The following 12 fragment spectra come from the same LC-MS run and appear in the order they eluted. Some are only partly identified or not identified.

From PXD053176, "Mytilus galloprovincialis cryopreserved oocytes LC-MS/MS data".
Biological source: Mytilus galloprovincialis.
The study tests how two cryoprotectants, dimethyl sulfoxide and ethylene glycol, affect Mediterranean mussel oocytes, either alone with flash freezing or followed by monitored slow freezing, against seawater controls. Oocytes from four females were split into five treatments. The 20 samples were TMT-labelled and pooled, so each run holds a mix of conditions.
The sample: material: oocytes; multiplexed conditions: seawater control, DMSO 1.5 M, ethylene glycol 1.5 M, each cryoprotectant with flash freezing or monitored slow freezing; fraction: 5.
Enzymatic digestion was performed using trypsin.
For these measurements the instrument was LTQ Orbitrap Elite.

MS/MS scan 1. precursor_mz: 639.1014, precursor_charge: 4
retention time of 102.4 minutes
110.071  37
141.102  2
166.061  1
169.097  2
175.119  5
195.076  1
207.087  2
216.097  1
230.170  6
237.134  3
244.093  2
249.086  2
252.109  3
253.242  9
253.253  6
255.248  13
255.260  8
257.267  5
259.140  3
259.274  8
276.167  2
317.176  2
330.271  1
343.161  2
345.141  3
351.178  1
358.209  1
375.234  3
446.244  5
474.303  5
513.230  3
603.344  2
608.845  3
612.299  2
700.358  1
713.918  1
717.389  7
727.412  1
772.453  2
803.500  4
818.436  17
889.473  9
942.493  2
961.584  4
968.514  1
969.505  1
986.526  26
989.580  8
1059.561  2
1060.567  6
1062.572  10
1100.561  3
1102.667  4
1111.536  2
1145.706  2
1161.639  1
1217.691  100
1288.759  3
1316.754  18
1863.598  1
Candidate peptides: {"(tmt)-TDK(tmt)WIDVHNPATNEVVTR": 0.99}
Precursor error: +0.5 ppm
Explained intensity: 78%
Bond coverage: 16 of 17
Order taken from the database: T1-D2
Annotation: {"H immonium": 110.071, "int PA-CO": 141.102, "int PA": 169.097, "y1": 175.119, "int TN": 216.097, "tag ion": 230.170, "int VH": 237.134, "int NE": 244.093, "int HN": 252.109, "y2-NH3": 259.140, "y2": 276.167, "int NEV": 343.161, "int TNE": 345.141, "int VHN": 351.178, "y3-NH3": 358.209, "y3": 375.234, "b2": 446.244, "y4": 474.303, "int PATNE": 513.230, "y5": 603.344, "int PATNEV": 612.299, "y6-NH3": 700.358, "y6": 717.389, "b8++": 727.412, "int DK(tmt)WI": 772.453, "b3": 803.500, "y7": 818.436, "y8": 889.473, "a4": 961.584, "y9-H2O": 968.514, "y9-NH3": 969.505, "y9": 986.526, "b4": 989.580, "y10": 1100.561, "b5": 1102.667, "b6": 1217.691, "a7": 1288.759, "b7": 1316.754}

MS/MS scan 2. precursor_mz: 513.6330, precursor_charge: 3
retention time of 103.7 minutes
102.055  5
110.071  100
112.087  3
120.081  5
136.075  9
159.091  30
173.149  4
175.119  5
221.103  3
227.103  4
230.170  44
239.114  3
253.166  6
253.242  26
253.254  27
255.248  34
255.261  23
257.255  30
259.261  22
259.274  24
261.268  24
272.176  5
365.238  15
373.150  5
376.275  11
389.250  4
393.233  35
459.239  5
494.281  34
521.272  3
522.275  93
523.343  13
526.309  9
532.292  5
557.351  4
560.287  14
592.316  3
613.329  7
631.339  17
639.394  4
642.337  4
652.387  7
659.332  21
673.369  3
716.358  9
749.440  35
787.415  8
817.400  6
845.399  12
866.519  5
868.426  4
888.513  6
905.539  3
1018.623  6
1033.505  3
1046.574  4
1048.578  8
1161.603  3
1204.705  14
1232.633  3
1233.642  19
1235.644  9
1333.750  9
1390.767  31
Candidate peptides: {"(tmt)-DNTINLIHTLR": 0.99}
Precursor error: -0.5 ppm
Explained intensity: 22%
Bond coverage: 8 of 10
Order taken from the database: D1-N2, T9-L10
Annotation: {"H immonium": 110.071, "R-NH3 immonium": 112.087, "y1": 175.119, "tag ion": 230.170, "y3": 389.250, "b2": 459.239, "y4": 526.309, "a3": 532.292, "b3": 560.287, "y5": 639.394, "b4": 673.369, "b5": 787.415, "y7": 866.519}
Looks chimeric with: (tmt)-YEHGEWLRPEFK(tmt) (4+), giving y1 376.275, b2 522.275, y2 523.343, y3 652.387, b3 659.332, b4 716.358, y4 749.440, b5 845.399, y5 905.539, y6 1018.623, y7 1204.705, y8 1333.750, y9 1390.767

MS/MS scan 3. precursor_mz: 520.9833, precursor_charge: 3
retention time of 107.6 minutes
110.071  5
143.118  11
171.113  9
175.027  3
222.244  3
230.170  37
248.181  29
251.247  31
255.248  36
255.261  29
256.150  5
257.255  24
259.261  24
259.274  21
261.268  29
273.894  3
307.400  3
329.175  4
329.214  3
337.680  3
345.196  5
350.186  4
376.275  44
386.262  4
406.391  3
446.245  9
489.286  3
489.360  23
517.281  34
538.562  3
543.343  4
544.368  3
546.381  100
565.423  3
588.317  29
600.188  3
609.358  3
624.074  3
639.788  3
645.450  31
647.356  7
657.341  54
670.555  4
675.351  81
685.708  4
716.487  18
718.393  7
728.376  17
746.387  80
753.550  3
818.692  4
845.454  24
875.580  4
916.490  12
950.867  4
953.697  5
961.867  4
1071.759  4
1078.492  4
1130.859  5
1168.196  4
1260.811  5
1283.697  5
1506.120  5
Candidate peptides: {"(tmt)-DTAASAVAVGLK(tmt)": 0.99}
Precursor error: -0.5 ppm
Explained intensity: 64%
Bond coverage: 11 of 11
Order taken from the database: none
Annotation: {"int AV-CO": 143.118, "int AV": 171.113, "tag ion": 230.170, "b1": 345.196, "y1": 376.275, "b2": 446.245, "a3": 489.286, "y2": 489.360, "b3": 517.281, "y3": 546.381, "b4": 588.317, "y4": 645.450, "a5": 647.356, "b5-H2O": 657.341, "b5": 675.351, "y5": 716.487, "a6": 718.393, "b6-H2O": 728.376, "b6": 746.387, "b7": 845.454, "b8": 916.490}

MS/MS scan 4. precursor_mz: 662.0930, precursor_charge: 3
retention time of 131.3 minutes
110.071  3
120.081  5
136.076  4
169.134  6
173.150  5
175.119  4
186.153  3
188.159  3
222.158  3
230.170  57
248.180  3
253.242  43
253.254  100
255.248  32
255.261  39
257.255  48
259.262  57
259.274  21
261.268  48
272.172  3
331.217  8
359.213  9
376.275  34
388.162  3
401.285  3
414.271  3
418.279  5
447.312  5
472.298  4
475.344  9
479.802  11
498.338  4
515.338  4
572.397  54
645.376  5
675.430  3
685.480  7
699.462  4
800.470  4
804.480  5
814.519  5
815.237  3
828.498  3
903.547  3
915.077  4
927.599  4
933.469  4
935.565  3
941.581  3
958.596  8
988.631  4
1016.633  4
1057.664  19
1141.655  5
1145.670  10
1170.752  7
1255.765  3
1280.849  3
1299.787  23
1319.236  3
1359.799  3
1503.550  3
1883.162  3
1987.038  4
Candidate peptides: {"(tmt)-EIK(tmt)EVIELPVK(tmt)": 0.99}
Precursor error: -0.8 ppm
Explained intensity: 33%
Bond coverage: 9 of 10
Order taken from the database: K3-E4
Annotation: {"tag ion": 230.170, "a1": 331.217, "b1": 359.213, "y1": 376.275, "b2": 472.298, "y2": 475.344, "b4++": 479.802, "y3": 572.397, "y4": 685.480, "int IK(tmt)EV": 699.462, "y5": 814.519, "y6": 927.599, "b4": 958.596, "b5": 1057.664, "b6": 1170.752, "b7": 1299.787}

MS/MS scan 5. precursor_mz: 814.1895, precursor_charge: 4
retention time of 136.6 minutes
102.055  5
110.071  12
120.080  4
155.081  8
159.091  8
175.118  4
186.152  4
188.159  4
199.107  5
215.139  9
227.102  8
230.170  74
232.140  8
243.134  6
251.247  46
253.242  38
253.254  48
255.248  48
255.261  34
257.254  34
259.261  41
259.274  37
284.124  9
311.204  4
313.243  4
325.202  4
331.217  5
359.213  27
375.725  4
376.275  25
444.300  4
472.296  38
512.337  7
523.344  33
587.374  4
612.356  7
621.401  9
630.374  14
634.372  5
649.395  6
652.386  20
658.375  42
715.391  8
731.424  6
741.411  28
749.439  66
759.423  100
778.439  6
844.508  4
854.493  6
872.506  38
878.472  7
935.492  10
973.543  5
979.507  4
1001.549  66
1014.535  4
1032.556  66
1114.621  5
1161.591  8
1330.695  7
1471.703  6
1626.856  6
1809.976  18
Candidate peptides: {"(tmt)-ELWTIEITDNPGK(tmt)HEPGEPEFK(tmt)": 0.99}
Precursor error: +0.4 ppm
Explained intensity: 62%
Bond coverage: 13 of 21
Order taken from the database: I7-N10, P11-H14, P16-E18
Annotation: {"E immonium": 102.055, "H immonium": 110.071, "F immonium": 120.080, "int PG": 155.081, "W immonium": 159.091, "int EP-CO": 199.107, "int TI": 215.139, "int EP": 227.102, "tag ion": 230.170, "int IE": 243.134, "int EPG": 284.124, "a1": 331.217, "b1": 359.213, "y1": 376.275, "a2": 444.300, "b2": 472.296, "int PGK(tmt)": 512.337, "y2": 523.344, "a3": 630.374, "y3-H2O": 634.372, "int PGK(tmt)H": 649.395, "y3": 652.386, "b3": 658.375, "y4-H2O": 731.424, "y4": 749.439, "b4": 759.423, "int PGK(tmt)HE": 778.439, "a5": 844.508, "b5-H2O": 854.493, "b5": 872.506, "b6": 1001.549, "y7-H2O": 1014.535, "y7": 1032.556, "y8": 1161.591, "y12": 1809.976}

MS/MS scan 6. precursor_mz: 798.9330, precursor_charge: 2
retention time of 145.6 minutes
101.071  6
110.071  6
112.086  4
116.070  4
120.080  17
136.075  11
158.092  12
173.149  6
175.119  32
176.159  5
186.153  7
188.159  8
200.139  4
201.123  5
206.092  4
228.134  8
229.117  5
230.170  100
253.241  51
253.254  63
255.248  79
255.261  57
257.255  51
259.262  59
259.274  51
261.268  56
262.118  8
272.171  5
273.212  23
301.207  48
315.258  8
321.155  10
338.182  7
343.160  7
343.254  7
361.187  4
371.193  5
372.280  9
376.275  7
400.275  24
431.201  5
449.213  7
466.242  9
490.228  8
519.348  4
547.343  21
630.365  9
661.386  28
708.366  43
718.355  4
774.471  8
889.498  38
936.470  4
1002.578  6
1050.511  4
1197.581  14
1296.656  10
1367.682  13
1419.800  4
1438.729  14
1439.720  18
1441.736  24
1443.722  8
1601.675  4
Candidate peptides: {"(tmt)-AVFNLDLEQYR": 0.99}
Precursor error: +0.3 ppm
Explained intensity: 44%
Bond coverage: 10 of 10
Order taken from the database: none
Annotation: {"Q immonium": 101.071, "R-NH3 immonium": 112.086, "F immonium": 120.080, "Y immonium": 136.075, "y1-NH3": 158.092, "y1": 175.119, "tag ion": 230.170, "a1": 273.212, "b1": 301.207, "y2-NH3": 321.155, "y2": 338.182, "int NLD": 343.160, "int VFN": 361.187, "int LEQ": 371.193, "a2": 372.280, "b2": 400.275, "y3-NH3": 449.213, "y3": 466.242, "int FNLD": 490.228, "a3": 519.348, "b3": 547.343, "b4": 661.386, "y5": 708.366, "b5": 774.471, "b6": 889.498, "y7": 936.470, "b7": 1002.578, "y8": 1050.511, "y9": 1197.581, "y10": 1296.656}

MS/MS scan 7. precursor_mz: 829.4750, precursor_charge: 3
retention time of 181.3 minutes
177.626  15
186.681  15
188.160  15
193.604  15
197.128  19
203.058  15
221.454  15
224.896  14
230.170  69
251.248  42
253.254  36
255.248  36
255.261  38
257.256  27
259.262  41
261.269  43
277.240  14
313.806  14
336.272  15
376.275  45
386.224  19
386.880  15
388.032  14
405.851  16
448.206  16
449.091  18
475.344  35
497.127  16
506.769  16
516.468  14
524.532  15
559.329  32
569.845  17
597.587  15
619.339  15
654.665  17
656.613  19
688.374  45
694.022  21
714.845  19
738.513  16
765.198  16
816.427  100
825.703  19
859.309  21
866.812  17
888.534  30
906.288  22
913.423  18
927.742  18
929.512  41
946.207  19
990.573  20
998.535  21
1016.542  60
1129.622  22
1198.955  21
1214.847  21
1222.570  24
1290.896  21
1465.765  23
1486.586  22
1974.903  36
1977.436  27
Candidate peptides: {"(tmt)-VTEEQISLIENLNALDVK(tmt)": 0.99}
Precursor error: -0.5 ppm
Explained intensity: 32%
Bond coverage: 9 of 17
Order taken from the database: V1-E3, I9-L12, N13-D16
Annotation: {"tag ion": 230.170, "y1": 376.275, "y2": 475.344, "b3": 559.329, "b4": 688.374, "b5": 816.427, "y6": 888.534, "b6": 929.512, "b7-H2O": 998.535, "b7": 1016.542, "b8": 1129.622}

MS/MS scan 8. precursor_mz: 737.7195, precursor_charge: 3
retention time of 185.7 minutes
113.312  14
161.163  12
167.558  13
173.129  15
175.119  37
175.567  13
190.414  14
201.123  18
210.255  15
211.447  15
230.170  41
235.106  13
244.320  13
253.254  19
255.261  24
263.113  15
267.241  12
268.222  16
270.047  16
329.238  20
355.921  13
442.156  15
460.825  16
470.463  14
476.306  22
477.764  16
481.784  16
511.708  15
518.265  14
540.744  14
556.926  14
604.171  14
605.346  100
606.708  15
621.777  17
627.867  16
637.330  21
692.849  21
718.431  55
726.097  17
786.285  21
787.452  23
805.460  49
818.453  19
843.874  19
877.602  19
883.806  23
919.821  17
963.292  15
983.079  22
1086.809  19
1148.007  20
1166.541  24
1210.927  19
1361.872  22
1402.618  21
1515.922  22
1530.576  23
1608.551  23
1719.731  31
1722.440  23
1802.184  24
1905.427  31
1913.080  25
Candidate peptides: {"(tmt)-VFEISLADLQNDEVSFR": 0.90}
Precursor error: -2.5 ppm
Explained intensity: 27%
Bond coverage: 7 of 16
Order taken from the database: L6-D12, E13-F16
Annotation: {"y1": 175.119, "tag ion": 230.170, "b1": 329.238, "b2": 476.306, "b3": 605.346, "y5": 637.330, "b4": 718.431, "b5-H2O": 787.452, "b5": 805.460}

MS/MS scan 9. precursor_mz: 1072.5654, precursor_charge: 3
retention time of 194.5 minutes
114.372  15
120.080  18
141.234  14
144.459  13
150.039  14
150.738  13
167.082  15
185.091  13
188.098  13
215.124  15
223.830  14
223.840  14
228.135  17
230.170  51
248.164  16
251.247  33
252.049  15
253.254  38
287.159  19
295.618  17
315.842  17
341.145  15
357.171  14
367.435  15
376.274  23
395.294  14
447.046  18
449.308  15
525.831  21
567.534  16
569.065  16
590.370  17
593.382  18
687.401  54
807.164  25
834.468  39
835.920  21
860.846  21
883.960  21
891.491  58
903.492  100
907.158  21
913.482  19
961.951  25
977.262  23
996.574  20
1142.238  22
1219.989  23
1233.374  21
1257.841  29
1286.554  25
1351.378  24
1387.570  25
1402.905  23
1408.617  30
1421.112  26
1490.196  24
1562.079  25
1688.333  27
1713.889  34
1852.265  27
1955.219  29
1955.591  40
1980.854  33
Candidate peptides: {"(tmt)-SIWAFGPDATGPNILVDDTLPSEVDK(tmt)": 0.60, "something unlisted": 0.40}
Annotation: {"F immonium": 120.080, "tag ion": 230.170, "int GPDA": 341.145, "y1": 376.274, "y3": 590.370, "b4": 687.401, "b5": 834.468, "b6": 891.491, "y6": 903.492}

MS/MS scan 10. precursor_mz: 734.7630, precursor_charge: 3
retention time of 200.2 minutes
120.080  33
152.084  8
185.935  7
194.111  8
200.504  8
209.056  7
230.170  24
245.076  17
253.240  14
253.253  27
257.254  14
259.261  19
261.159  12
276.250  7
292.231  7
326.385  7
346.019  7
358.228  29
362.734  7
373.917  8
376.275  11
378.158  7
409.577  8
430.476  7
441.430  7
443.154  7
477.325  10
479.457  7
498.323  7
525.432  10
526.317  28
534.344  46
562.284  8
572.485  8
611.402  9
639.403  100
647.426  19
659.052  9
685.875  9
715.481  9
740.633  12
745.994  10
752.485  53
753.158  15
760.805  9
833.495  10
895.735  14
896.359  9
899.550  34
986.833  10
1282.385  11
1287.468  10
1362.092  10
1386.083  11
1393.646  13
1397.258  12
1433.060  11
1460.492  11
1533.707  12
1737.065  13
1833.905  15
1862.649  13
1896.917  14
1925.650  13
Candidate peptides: {"(tmt)-QPAIIFIDELDAIGTK(tmt)": 0.99}
Precursor error: -1.9 ppm
Explained intensity: 47%
Bond coverage: 10 of 15
Order taken from the database: P2-A3, I7-L10, D11-A12
Annotation: {"F immonium": 120.080, "tag ion": 230.170, "int DE": 245.076, "int IF": 261.159, "b1": 358.228, "y1": 376.275, "y2": 477.325, "a3": 498.323, "b3": 526.317, "y3": 534.344, "a4": 611.402, "b4": 639.403, "y4": 647.426, "b5": 752.485, "y6": 833.495, "b6": 899.550}

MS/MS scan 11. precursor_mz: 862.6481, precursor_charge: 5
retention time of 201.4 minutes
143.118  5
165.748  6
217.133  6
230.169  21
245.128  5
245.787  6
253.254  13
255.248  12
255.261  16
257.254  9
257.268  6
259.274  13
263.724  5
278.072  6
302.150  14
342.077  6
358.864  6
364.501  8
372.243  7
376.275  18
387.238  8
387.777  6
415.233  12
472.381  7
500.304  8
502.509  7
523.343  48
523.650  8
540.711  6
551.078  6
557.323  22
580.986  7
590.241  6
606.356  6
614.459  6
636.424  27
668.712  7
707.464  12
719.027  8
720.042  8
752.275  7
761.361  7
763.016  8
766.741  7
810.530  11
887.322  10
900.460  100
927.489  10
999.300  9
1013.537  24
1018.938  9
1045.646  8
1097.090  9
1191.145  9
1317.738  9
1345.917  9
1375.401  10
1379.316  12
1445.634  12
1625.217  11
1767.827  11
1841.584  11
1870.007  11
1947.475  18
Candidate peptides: {"(tmt)-AAQGIDDIPFGITSNTDIFK(tmt)EYEMESDGVALFK(tmt)": 0.90}
Precursor error: -1.8 ppm
Explained intensity: 41%
Bond coverage: 9 of 32
Order taken from the database: A1-A2, I5-D7, P9-V29
Annotation: {"tag ion": 230.169, "int PFG": 302.150, "b2": 372.243, "y1": 376.275, "int IPFG": 415.233, "b3": 500.304, "y2": 523.343, "b4": 557.323, "y3": 636.424, "y4": 707.464, "b7": 900.460, "b8": 1013.537}

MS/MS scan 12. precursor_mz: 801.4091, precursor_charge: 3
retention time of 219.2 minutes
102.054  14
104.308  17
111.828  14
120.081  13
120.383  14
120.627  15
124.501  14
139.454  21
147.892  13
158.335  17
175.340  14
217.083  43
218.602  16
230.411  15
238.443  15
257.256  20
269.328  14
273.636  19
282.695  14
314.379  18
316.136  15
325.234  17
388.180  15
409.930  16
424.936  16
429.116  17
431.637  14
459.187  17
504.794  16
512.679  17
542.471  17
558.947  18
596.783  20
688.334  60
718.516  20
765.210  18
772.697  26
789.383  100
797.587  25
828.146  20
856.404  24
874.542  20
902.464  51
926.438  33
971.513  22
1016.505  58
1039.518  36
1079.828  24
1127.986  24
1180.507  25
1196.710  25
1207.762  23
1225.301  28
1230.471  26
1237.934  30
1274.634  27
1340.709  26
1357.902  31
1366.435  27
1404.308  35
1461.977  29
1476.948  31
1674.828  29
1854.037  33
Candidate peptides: {"(tmt)-DVDETLNIFSLASGLMYER": 0.90}
Precursor error: +0.7 ppm
Explained intensity: 26%
Bond coverage: 6 of 18
Order taken from the database: D1-E4, I8-S10, A12-R19
Annotation: {"E immonium": 102.054, "F immonium": 120.081, "b4": 688.334, "b5": 789.383, "b6": 902.464, "y8": 926.438, "b7": 1016.505, "y9": 1039.518, "b14-NH3": 1674.828}